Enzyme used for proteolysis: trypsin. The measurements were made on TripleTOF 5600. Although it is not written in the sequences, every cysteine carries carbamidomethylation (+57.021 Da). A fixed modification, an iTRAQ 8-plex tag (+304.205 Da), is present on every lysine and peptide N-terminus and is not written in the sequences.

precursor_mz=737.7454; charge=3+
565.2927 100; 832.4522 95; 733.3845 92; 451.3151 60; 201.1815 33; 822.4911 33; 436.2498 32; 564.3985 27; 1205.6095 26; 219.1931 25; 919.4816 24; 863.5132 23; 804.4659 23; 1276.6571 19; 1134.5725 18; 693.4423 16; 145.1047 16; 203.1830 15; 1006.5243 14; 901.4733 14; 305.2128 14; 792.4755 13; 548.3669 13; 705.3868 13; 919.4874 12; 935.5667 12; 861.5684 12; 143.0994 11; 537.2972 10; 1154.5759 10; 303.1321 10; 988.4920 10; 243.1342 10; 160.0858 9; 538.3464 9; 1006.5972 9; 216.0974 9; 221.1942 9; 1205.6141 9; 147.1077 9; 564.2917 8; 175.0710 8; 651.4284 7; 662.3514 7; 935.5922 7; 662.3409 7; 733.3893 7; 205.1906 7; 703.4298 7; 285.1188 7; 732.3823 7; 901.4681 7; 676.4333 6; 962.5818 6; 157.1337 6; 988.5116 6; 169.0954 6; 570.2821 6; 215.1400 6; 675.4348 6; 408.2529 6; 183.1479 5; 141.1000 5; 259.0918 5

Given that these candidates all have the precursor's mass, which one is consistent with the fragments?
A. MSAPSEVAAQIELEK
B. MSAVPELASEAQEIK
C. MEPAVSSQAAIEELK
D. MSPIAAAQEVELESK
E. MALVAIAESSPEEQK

MEPAVSSQAAIEELK (C). Per candidate, the matched b and y ions number 7 for A, 5 for B, 16 for C, 4 for D and 2 for E.

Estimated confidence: 0.99
Peak identities: {"141.1000": "internal PA-CO", "169.0954": "internal PA", "175.0710": "internal SS", "215.1400": "internal IE-CO", "216.0974": "internal SQ", "243.1342": "internal IE", "259.0918": "internal EE", "305.2128": "tag ion", "408.2529": "a1", "436.2498": "b1", "451.3151": "y1", "537.2972": "a2", "564.3985": "y2", "565.2927": "b2", "662.3514": "b3", "675.4348": "y3-H2O", "693.4423": "y3", "705.3868": "a4", "733.3845": "b4", "804.4659": "y4-H2O", "822.4911": "y4", "832.4522": "b5", "901.4733": "b6-H2O", "919.4874": "b6", "935.5667": "y5", "988.5116": "b7-H2O", "1006.5243": "b7", "1006.5972": "y6", "1134.5725": "b8", "1205.6141": "b9", "1276.6571": "b10"}